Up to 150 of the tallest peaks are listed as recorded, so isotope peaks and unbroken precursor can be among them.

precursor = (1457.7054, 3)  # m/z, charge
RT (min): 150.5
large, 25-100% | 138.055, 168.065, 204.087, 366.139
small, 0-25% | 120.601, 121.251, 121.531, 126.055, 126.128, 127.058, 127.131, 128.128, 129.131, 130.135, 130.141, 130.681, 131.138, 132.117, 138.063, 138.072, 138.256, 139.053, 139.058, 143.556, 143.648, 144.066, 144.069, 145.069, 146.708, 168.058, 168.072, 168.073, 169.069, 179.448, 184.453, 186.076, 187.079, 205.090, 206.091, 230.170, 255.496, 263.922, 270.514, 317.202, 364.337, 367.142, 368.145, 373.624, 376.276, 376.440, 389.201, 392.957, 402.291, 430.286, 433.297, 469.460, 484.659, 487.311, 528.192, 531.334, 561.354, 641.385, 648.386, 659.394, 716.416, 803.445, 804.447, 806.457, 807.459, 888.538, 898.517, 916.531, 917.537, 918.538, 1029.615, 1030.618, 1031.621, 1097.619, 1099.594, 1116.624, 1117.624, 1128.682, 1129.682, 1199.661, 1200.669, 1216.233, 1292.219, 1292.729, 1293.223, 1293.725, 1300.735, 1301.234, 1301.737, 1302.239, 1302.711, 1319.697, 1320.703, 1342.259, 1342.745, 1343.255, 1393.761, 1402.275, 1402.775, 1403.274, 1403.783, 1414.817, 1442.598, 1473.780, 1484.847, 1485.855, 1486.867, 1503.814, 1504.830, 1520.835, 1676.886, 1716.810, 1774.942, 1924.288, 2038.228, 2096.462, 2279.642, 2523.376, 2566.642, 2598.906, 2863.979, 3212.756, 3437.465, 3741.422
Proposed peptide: [+229.1629]-SLTQGSLIVGDLAPVNGTSQGK[+229.1629] plus an N-glycan near 1769 Da; its composition is open, taking the precursor as the M+2 isotope peak [90%]
Assignments: 126.128 reporter, 127.131 reporter, 128.128 reporter, 129.131 reporter, 130.135 reporter, 130.141 reporter, 131.138 reporter, 138.055 ox HexNAc fragment, 144.066 ox HexNAc fragment, 145.069 ox HexNAc fragment+i, 168.065 ox HexNAc-2H2O, 169.069 ox HexNAc-2H2O+i, 186.076 ox HexNAc-H2O, 187.079 ox HexNAc-H2O+i, 204.087 ox HexNAc, 205.090 ox HexNAc+i, 230.170 tag ion, 317.202 b1, 366.139 ox HexHexNAc, 367.142 ox HexHexNAc+i, 368.145 ox HexHexNAc+2i, 430.286 b2, 433.297 y2, 531.334 b3, 561.354 y3, 648.386 y4, 659.394 b4, 716.416 b5, 803.445 b6, 804.447 b6+i, 806.457 y6, 807.459 y6+i, 888.538 a7, 898.517 b7-18, 916.531 b7, 917.537 b7+i, 918.538 b7+2i, 1029.615 b8, 1030.618 b8+i, 1031.621 b8+2i, 1099.594 y9-17, 1116.624 y9, 1117.624 y9+i, 1128.682 b9, 1129.682 b9+i, 1300.735 b11, 1301.737 b11+i, 1402.275 Y1(2+), 1402.775 Y1(2+)+i, 1403.274 Y1(2+)+2i, 1403.783 Y1(2+)+3i, 1484.847 b13, 1485.855 b13+i, 1486.867 b13+2i, 1503.814 Y2(2+)

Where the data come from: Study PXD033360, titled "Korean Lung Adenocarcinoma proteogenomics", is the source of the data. Organism: Homo sapiens. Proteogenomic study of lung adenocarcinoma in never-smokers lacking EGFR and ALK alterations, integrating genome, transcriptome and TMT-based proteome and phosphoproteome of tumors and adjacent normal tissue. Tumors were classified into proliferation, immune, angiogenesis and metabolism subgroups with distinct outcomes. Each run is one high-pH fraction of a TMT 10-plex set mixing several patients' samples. Sample conditions: material: lung tissue; clinical group: never-smoker lung adenocarcinoma without EGFR or ALK alteration; extract: tryptic peptides, high-pH reversed-phase fraction, global proteome; fraction: 2. Proteins were digested with trypsin. Fragmentation: HCD; instrument: Q Exactive.